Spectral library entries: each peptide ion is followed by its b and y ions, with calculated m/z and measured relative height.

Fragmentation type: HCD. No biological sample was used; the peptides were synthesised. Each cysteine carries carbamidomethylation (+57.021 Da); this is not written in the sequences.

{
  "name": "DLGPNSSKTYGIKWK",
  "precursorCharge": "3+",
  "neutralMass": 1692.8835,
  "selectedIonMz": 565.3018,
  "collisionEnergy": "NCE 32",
  "mass": [147.113, 229.118, 286.140, 333.192, 461.287, 574.371, 631.393, 656.356, 704.883, 733.394, 794.456, 895.504, 1311.706],
  "y": [13, 37, 7, 24, 15, 3, 22, 21, 49, 100, 14, 17, 7],
  "ann": ["y1", "b2", "b3", "y2", "y3", "y4", "y5", "y11++", "y12++", "y13++", "y6", "y7", "y11"]
}

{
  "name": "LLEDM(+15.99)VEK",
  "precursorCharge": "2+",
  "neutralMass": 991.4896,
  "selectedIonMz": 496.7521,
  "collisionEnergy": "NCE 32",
  "mass": [147.113, 227.175, 276.155, 375.224, 440.210, 522.259, 637.286, 766.329, 879.413],
  "y": [5, 27, 7, 6, 5, 8, 19, 100, 37],
  "ann": ["y1", "b2", "y2", "y3", "y7++", "y4", "y5", "y6", "y7"]
}

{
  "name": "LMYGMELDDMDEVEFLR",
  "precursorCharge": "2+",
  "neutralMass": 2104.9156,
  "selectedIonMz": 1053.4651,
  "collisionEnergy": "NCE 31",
  "mass": [175.119, 245.132, 288.203, 435.271, 465.217, 564.314, 663.382, 725.300, 792.425, 907.452, 1038.492, 1153.519, 1268.546, 1381.630, 1510.673, 1641.714, 1698.735, 1861.798],
  "y": [18, 42, 12, 26, 15, 25, 21, 3, 40, 33, 40, 57, 100, 81, 50, 14, 29, 6],
  "ann": ["y1", "b2", "y2", "y3", "b4", "y4", "y5", "b6", "y6", "y7", "y8", "y9", "y10", "y11", "y12", "y13", "y14", "y15"]
}

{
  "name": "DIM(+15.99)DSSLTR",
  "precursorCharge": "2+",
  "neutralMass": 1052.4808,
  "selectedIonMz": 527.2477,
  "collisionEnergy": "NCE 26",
  "mass": [175.119, 229.118, 276.167, 376.154, 389.251, 413.192, 469.734, 476.283, 491.181, 563.315, 578.213, 678.342, 825.377],
  "y": [6, 39, 11, 29, 8, 100, 17, 21, 6, 30, 3, 74, 83],
  "ann": ["y1", "b2", "y2", "b3", "y3", "y7++", "y8++", "y4", "b4", "y5", "b5", "y6", "y7"]
}

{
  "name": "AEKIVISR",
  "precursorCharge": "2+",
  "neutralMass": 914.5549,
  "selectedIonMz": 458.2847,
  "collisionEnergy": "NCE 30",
  "mass": [175.119, 201.087, 262.151, 329.182, 358.245, 371.229, 375.235, 422.766, 442.266, 474.303, 541.334, 587.388, 715.482],
  "y": [17, 12, 9, 8, 48, 1, 23, 6, 21, 100, 4, 96, 38],
  "ann": ["y1", "b2", "y2", "b3", "y6++", "b7++", "y3", "y7++", "b4", "y4", "b5", "y5", "y6"]
}

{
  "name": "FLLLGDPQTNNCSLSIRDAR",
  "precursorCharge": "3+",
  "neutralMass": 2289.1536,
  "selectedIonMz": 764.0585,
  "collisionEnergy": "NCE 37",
  "mass": [175.119, 246.156, 261.160, 361.183, 374.244, 539.277, 596.299, 653.320, 703.844, 767.873, 816.400, 873.913, 902.424, 958.966, 1015.508],
  "y": [9, 65, 57, 4, 13, 2, 1, 3, 6, 3, 100, 2, 8, 6, 5],
  "ann": ["y1", "y2", "b2", "y3", "b3", "y9++", "y10++", "y11++", "y12++", "y13++", "y14++", "y15++", "y16++", "y17++", "y18++"]
}

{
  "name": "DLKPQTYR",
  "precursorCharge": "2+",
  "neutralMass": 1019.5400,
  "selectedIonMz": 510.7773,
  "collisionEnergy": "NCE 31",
  "mass": [175.119, 229.118, 332.674, 396.722, 439.230, 453.264, 567.289, 664.341, 792.436],
  "y": [2, 1, 7, 17, 2, 4, 3, 100, 6],
  "ann": ["y1", "b2", "y5++", "y6++", "y3", "y7++", "y4", "y5", "y6"]
}

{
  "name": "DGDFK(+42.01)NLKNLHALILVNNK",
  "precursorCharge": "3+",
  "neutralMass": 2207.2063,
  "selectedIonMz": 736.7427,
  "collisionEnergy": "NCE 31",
  "mass": [147.113, 173.056, 261.156, 288.083, 375.199, 435.151, 474.267, 511.311, 587.351, 605.257, 662.836, 688.922, 698.354, 700.435, 745.464, 754.896, 802.486, 811.438, 813.519, 832.384, 867.981, 884.556, 887.539, 974.536, 1021.615, 1074.521, 1187.605, 1248.742],
  "y": [33, 10, 37, 58, 57, 6, 39, 33, 46, 23, 47, 32, 100, 48, 8, 80, 37, 55, 54, 11, 28, 69, 44, 9, 33, 25, 34, 8],
  "ann": ["y1", "b2", "y2", "b3", "y3", "b4", "y4", "y9++", "y5", "b5", "b11++", "y12++", "b12++", "y6", "y13++", "b13++", "y14++", "b14++", "y7", "b7", "b15++", "y8", "y15++", "b17++", "y9", "b9", "b10", "y11"]
}

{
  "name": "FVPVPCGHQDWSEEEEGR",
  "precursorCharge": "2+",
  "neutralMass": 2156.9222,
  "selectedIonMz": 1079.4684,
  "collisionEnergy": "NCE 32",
  "mass": [232.140, 247.144, 344.197, 361.183, 490.226, 619.268, 701.287, 729.798, 748.311, 809.813, 835.343, 858.339, 907.874, 956.400, 1021.422, 1136.449, 1264.508, 1401.567, 1458.588, 1618.619, 1715.671, 1911.793],
  "y": [5, 10, 7, 3, 4, 3, 4, 4, 1, 7, 5, 100, 4, 19, 13, 9, 6, 4, 6, 3, 20, 2],
  "ann": ["y2", "b2", "b3", "y3", "y4", "y5", "y11++", "y12++", "y6", "y13++", "y7", "y14++", "y15++", "y16++", "y8", "y9", "y10", "y11", "y12", "y13", "y14", "y16"]
}

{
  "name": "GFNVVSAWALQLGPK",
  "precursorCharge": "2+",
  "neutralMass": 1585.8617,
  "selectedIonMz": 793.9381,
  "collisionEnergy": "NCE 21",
  "mass": [147.113, 205.097, 244.166, 301.187, 319.140, 414.271, 418.208, 517.277, 542.330, 585.338, 604.309, 634.872, 655.414, 675.346, 691.893, 726.451, 765.427, 861.425, 912.530, 932.462, 983.567, 1045.547, 1070.599, 1169.668, 1173.605, 1268.736, 1286.689, 1343.711, 1382.779],
  "y": [1, 3, 10, 23, 35, 12, 62, 44, 20, 1, 13, 1, 24, 19, 4, 36, 2, 10, 61, 10, 30, 8, 100, 61, 5, 6, 8, 4, 1],
  "ann": ["y1", "b2", "y2", "y3", "b3", "y4", "b4", "b5", "y5", "y11++", "b6", "y12++", "y6", "b7", "y13++", "y7", "y14++", "b8", "y8", "b9", "y9", "b10", "y10", "y11", "b11", "y12", "b12", "b13", "y13"]
}

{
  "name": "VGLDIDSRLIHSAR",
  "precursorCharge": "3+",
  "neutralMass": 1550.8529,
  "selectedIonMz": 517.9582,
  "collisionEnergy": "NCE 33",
  "mass": [157.097, 175.119, 270.181, 333.188, 385.208, 470.278, 485.272, 527.791, 583.331, 584.333, 641.847, 696.415, 698.389, 726.900],
  "y": [6, 4, 1, 2, 2, 36, 3, 11, 1, 24, 44, 2, 24, 100],
  "ann": ["b2", "y1", "b3", "y3", "b4", "y8++", "b9++", "y9++", "y5", "y10++", "y11++", "y6", "y12++", "y13++"]
}

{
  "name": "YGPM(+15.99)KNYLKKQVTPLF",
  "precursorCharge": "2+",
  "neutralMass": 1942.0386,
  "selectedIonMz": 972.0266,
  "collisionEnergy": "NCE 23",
  "mass": [279.170, 376.223, 477.271, 593.275, 684.361, 704.398, 733.895, 784.419, 832.493, 832.945, 861.984, 889.487, 890.495, 960.588, 983.466, 1073.672, 1111.560, 1236.735, 1239.655, 1350.778, 1466.782, 1567.830],
  "y": [8, 100, 38, 11, 8, 8, 13, 100, 17, 12, 26, 74, 34, 11, 14, 8, 11, 6, 11, 8, 9, 25],
  "ann": ["y2", "y3", "y4", "b5", "b11++", "y6", "b12++", "b13++", "y7", "b14++", "y14++", "b15++", "y15++", "y8", "b8", "y9", "b9", "y10", "b10", "y11", "b12", "b13"]
}